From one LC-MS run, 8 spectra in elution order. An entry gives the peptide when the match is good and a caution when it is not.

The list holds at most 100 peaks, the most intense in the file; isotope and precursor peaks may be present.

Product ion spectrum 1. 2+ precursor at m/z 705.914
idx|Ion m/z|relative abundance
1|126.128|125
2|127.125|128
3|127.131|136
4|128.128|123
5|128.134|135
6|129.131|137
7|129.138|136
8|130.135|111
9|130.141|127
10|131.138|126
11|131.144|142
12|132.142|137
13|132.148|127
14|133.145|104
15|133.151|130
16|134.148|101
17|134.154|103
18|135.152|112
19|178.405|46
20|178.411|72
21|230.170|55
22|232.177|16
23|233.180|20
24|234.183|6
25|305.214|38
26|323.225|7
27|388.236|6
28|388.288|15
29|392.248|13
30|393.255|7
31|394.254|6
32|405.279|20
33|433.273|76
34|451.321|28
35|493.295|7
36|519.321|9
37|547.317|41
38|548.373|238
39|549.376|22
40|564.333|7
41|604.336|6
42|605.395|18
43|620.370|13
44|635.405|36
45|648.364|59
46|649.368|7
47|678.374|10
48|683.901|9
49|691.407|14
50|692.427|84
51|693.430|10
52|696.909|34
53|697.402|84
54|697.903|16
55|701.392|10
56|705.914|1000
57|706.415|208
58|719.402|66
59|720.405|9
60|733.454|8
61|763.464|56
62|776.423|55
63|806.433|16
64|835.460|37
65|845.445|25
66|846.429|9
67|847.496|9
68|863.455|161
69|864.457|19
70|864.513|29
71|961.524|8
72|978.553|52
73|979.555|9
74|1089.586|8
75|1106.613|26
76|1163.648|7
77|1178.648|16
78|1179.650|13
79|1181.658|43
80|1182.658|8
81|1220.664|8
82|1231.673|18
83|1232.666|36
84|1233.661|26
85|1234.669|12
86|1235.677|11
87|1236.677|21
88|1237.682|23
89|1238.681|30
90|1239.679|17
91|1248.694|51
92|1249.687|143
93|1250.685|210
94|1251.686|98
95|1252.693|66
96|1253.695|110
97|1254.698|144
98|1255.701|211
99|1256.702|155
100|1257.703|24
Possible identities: {"[+304.2071]-QNTAGSPK[+304.2071]": "99%"}
Matched peaks:
126.128 reporter ion
127.125 reporter ion
127.131 reporter ion
128.128 reporter ion
128.134 reporter ion
129.131 reporter ion
129.138 reporter ion
130.135 reporter ion
130.141 reporter ion
131.138 reporter ion
131.144 reporter ion
132.142 reporter ion
132.148 reporter ion
133.145 reporter ion
133.151 reporter ion
134.148 reporter ion
134.154 reporter ion
135.152 reporter ion
305.214 whole tag
405.279 a1
433.273 b1
451.321 y1
519.321 a2
547.317 b2
548.373 y2
549.376 y2+i
620.370 a3
635.405 y3
648.364 b3
649.368 b3+i
691.407 a4
692.427 y4
693.430 y4+i
696.909 parent-H2O²⁺
697.402 parent-NH3²⁺
697.903 parent-NH3²⁺+i
701.392 b4-H2O
705.914 parent²⁺
706.415 parent²⁺+i
719.402 b4
720.405 b4+i
763.464 y5
776.423 b5
835.460 a6
845.445 b6-H2O
846.429 b6-NH3
863.455 b6
864.457 b6+i
864.513 y6
961.524 y7-NH3
978.553 y7
979.555 y7+i

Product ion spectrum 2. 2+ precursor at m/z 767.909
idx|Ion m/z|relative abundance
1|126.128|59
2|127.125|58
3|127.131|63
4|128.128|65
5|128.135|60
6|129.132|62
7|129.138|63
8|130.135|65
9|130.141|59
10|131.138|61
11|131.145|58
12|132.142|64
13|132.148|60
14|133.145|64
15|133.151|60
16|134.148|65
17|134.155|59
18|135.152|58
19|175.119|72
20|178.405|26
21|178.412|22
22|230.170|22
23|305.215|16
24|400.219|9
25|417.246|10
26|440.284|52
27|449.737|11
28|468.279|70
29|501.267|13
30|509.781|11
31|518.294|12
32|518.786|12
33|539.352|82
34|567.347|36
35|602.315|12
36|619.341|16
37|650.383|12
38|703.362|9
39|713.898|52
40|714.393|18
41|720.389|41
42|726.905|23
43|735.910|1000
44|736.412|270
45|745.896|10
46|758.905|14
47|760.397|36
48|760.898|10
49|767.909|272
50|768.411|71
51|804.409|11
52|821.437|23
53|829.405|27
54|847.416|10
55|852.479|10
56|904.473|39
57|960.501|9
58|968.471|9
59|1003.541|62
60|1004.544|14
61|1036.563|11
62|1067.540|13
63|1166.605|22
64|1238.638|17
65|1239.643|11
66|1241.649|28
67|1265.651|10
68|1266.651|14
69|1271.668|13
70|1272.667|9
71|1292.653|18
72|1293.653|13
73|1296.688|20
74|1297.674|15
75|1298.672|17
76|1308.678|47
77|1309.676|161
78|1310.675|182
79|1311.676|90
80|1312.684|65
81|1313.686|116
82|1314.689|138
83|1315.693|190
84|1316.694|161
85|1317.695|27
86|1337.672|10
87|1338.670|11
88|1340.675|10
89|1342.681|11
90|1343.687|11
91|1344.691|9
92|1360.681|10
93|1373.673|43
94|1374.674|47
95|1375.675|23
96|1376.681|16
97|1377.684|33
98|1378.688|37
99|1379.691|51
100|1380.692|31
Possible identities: {"[+304.2071]-YVM[+15.9949]TTTTLER": "99%"}
Matched peaks:
126.128 reporter ion
127.125 reporter ion
127.131 reporter ion
128.128 reporter ion
128.135 reporter ion
129.132 reporter ion
129.138 reporter ion
130.135 reporter ion
130.141 reporter ion
131.138 reporter ion
131.145 reporter ion
132.142 reporter ion
132.148 reporter ion
133.145 reporter ion
133.151 reporter ion
134.148 reporter ion
134.155 reporter ion
135.152 reporter ion
175.119 y1
305.215 whole tag
400.219 y3-NH3
417.246 y3
440.284 a1
468.279 b1
501.267 y4-NH3
518.294 y4
539.352 a2
567.347 b2
602.315 y5-NH3
619.341 y5
650.383 b3-CH4SO
703.362 y6-NH3
720.389 y6
735.910 parent-CH4SO²⁺
736.412 parent-CH4SO²⁺+i
758.905 parent-H2O²⁺
767.909 parent²⁺
768.411 parent²⁺+i
804.409 y7-NH3
821.437 y7
852.479 b5-CH4SO
904.473 y8-CH4SO
968.471 y8
1003.541 y9-CH4SO
1004.544 y9-CH4SO+i
1067.540 y9
1342.681 b9-H2O
1343.687 b9-H2O+i
1344.691 b9-H2O+2i

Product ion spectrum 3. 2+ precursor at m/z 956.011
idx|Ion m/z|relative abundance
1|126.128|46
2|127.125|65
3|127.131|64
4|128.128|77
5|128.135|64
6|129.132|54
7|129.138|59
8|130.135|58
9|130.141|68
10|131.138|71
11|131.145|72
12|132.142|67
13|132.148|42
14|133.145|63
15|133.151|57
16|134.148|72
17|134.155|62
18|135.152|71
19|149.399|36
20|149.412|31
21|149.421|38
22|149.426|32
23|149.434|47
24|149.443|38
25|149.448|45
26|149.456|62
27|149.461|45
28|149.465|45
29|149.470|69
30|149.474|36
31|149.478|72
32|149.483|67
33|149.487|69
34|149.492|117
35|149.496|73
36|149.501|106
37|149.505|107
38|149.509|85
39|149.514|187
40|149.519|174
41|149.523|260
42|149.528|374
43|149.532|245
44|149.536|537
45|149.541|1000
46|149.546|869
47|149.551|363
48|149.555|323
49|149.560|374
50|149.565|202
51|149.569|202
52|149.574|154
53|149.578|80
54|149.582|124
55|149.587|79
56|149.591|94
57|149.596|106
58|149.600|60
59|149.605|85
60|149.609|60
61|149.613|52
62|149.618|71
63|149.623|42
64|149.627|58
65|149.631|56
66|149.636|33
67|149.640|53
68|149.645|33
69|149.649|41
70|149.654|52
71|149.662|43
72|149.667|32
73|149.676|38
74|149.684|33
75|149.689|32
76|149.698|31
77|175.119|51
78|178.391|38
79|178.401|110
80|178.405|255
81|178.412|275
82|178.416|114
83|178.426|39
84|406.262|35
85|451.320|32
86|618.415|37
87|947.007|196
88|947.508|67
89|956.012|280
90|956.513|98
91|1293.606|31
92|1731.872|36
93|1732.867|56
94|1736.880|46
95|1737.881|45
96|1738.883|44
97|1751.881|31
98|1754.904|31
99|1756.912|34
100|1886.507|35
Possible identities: none found

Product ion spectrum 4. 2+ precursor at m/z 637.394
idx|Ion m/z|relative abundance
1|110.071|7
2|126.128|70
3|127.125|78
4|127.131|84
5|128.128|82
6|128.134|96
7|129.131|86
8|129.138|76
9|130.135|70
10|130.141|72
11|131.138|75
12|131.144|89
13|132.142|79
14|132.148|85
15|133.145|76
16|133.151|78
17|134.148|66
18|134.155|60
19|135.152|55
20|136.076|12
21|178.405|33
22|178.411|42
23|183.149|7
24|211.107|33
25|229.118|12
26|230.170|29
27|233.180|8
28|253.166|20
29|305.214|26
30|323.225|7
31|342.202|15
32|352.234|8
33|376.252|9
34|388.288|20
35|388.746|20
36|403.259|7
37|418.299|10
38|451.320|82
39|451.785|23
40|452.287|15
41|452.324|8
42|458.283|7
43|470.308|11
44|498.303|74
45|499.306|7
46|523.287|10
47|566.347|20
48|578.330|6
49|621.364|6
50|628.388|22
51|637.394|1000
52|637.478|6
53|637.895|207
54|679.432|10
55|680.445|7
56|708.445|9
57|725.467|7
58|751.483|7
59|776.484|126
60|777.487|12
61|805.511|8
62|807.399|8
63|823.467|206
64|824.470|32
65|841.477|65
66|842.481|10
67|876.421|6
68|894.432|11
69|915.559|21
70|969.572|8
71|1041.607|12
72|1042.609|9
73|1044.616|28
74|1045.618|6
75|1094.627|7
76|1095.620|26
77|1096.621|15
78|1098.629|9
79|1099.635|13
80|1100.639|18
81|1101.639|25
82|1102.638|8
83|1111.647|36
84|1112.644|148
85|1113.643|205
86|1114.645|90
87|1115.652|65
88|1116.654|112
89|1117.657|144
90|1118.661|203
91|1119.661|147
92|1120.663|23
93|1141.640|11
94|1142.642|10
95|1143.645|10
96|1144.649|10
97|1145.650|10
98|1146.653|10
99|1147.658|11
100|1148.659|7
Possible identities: {"[+42.0106]-SVLRPLDK[+304.2071]": "99%"}
Matched peaks:
126.128 reporter ion
127.125 reporter ion
127.131 reporter ion
128.128 reporter ion
128.134 reporter ion
129.131 reporter ion
129.138 reporter ion
130.135 reporter ion
130.141 reporter ion
131.138 reporter ion
131.144 reporter ion
132.142 reporter ion
132.148 reporter ion
133.145 reporter ion
133.151 reporter ion
134.148 reporter ion
134.155 reporter ion
135.152 reporter ion
211.107 b2-H2O
229.118 b2
305.214 whole tag
342.202 b3
388.746 y4²⁺
451.320 y1
452.324 y1+i
458.283 y5-NH3²⁺
470.308 a4
498.303 b4
499.306 b4+i
566.347 y2
578.330 b5-NH3
628.388 parent-H2O²⁺
637.394 parent²⁺
637.895 parent²⁺+i
679.432 y3
680.445 a6
708.445 b6
776.484 y4
777.487 y4+i
823.467 b7
824.470 b7+i
915.559 y5-NH3

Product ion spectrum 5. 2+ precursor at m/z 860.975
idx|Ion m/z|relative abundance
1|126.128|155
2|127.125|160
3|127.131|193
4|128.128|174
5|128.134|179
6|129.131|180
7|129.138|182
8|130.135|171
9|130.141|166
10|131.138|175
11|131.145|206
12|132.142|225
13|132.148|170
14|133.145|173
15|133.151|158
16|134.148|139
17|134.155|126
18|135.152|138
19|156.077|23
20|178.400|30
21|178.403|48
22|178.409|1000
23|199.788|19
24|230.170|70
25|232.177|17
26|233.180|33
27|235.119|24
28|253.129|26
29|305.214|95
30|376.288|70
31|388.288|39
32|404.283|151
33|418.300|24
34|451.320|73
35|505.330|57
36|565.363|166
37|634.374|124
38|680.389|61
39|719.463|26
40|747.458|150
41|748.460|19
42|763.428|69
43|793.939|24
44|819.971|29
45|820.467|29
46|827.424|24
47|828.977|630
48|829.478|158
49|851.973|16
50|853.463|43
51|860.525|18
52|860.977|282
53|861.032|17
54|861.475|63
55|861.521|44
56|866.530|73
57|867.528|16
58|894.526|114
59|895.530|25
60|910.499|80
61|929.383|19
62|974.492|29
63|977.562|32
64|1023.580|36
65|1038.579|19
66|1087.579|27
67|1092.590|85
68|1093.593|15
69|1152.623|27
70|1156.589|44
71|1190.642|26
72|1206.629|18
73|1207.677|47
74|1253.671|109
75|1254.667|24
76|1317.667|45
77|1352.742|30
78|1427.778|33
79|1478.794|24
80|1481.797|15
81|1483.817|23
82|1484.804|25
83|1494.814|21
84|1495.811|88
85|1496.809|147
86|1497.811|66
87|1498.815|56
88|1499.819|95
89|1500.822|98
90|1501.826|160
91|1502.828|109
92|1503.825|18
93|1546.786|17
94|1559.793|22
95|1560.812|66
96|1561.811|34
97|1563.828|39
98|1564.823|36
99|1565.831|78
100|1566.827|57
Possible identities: {"[+304.2071]-VTELFM[+15.9949]DNK[+304.2071]": "99%"}
Matched peaks:
126.128 reporter ion
127.125 reporter ion
127.131 reporter ion
128.128 reporter ion
128.134 reporter ion
129.131 reporter ion
129.138 reporter ion
130.135 reporter ion
130.141 reporter ion
131.138 reporter ion
131.145 reporter ion
132.142 reporter ion
132.148 reporter ion
133.145 reporter ion
133.151 reporter ion
134.148 reporter ion
134.155 reporter ion
135.152 reporter ion
305.214 whole tag
376.288 a1
404.283 b1
451.320 y1
505.330 b2
565.363 y2
634.374 b3
680.389 y3
719.463 a4
747.458 b4
748.460 b4+i
763.428 y4-CH4SO
827.424 y4
828.977 parent-CH4SO²⁺
829.478 parent-CH4SO²⁺+i
851.973 parent-H2O²⁺
860.977 parent²⁺
861.475 parent²⁺+i
866.530 a5
867.528 a5+i
894.526 b5
895.530 b5+i
910.499 y5-CH4SO
974.492 y5
977.562 b6-CH4SO
1023.580 y6-CH4SO
1087.579 y6
1092.590 b7-CH4SO
1093.593 b7-CH4SO+i
1152.623 y7-CH4SO
1156.589 b7
1206.629 b8-CH4SO
1253.671 y8-CH4SO
1254.667 y8-CH4SO+i
1317.667 y8

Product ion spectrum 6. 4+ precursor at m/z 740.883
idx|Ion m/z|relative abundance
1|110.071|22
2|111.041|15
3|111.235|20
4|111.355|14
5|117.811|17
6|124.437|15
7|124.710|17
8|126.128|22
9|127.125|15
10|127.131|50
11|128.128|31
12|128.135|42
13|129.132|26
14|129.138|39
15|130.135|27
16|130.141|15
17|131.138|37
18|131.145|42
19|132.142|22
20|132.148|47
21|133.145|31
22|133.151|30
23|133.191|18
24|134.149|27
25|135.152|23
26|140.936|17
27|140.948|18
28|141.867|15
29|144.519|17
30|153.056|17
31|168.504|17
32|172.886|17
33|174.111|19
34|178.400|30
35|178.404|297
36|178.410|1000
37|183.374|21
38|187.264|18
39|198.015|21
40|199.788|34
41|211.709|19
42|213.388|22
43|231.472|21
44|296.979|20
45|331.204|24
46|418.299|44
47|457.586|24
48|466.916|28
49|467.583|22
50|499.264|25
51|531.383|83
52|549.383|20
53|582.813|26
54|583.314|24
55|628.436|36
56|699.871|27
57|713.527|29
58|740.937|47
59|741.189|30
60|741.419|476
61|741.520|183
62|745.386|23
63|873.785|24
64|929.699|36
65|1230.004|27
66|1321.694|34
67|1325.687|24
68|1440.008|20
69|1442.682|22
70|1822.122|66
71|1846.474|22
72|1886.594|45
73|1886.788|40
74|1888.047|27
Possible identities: no confident match

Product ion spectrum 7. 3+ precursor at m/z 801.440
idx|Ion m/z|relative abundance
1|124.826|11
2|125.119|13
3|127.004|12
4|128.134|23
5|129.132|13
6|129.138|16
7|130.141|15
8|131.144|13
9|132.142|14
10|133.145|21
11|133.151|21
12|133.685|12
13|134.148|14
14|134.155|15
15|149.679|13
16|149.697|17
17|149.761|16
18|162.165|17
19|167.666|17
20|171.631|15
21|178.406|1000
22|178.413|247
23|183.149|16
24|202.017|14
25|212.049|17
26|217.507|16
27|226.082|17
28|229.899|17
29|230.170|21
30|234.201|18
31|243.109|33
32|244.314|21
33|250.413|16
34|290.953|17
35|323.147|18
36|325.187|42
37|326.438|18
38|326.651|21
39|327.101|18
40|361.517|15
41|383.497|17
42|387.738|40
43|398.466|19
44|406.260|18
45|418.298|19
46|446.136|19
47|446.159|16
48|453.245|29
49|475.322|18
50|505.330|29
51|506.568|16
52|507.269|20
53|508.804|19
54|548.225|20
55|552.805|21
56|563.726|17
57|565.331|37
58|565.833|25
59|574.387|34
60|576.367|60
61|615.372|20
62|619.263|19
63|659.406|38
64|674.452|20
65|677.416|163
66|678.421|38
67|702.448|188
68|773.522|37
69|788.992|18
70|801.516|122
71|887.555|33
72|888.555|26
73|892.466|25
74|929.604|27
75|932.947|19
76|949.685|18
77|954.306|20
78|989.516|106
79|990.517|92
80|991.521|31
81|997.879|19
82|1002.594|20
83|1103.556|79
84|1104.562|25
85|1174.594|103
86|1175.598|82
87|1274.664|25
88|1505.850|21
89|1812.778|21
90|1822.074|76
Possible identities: unassigned

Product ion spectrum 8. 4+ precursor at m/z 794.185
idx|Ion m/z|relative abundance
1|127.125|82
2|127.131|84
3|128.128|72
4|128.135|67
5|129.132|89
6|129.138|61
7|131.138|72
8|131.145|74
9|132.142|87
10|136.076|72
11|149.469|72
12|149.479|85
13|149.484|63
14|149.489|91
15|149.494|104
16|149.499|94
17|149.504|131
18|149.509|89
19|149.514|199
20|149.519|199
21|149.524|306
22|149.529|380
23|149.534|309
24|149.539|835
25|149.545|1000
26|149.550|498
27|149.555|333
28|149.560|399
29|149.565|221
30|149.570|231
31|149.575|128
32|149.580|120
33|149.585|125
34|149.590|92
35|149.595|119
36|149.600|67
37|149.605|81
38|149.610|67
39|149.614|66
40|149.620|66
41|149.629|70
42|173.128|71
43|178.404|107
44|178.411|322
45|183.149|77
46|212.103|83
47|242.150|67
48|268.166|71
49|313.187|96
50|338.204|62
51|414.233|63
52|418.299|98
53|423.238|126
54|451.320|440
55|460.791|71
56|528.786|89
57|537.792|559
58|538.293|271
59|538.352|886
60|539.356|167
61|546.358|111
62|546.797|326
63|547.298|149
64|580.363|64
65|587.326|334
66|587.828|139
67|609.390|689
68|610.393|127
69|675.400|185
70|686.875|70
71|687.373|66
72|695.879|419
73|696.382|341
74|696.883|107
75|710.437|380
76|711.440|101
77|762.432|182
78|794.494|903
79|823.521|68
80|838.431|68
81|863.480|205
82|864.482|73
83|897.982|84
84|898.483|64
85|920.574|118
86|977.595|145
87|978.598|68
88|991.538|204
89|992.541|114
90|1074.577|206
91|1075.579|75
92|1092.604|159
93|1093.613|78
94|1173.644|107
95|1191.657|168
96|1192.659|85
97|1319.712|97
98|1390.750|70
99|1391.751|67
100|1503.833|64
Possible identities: {"[+304.2071]-LQESTQTVQALQYSTVDGPLTASK[+304.2071]": "99%"}
Matched peaks:
127.125 reporter ion
127.131 reporter ion
128.128 reporter ion
128.135 reporter ion
129.132 reporter ion
129.138 reporter ion
131.138 reporter ion
131.145 reporter ion
132.142 reporter ion
136.076 Y immonium
268.166 internal GPL
313.187 internal QAL
418.299 b1
451.320 y1
460.791 y6²⁺
538.352 y2
539.356 y2+i
546.358 b2
609.390 y3
610.393 y3+i
675.400 b3
710.437 y4
711.440 y4+i
762.432 b4
823.521 y5
863.480 b5
864.482 b5+i
920.574 y6
977.595 y7
978.598 y7+i
991.538 b6
992.541 b6+i
1074.577 b7-H2O
1075.579 b7-H2O+i
1173.644 b8-H2O
1191.657 b8
1192.659 b8+i
1319.712 b9
1390.750 b10
1391.751 b10+i
1503.833 b11

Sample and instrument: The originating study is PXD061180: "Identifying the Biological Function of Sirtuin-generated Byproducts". Sample source (organism): Homo sapiens. Sample conditions: strain: HCT116; material: cell lysate; extract: soluble fraction after 48-58 °C heat gradient; multiplexed treatments: water control, O-acetyl-ADP-ribose, ADP-ribose, nicotinamide, NAD, AMP (1 mM each). enzyme=trypsin. Mass spectrometer: Orbitrap Fusion Lumos. Fragmentation method: HCD.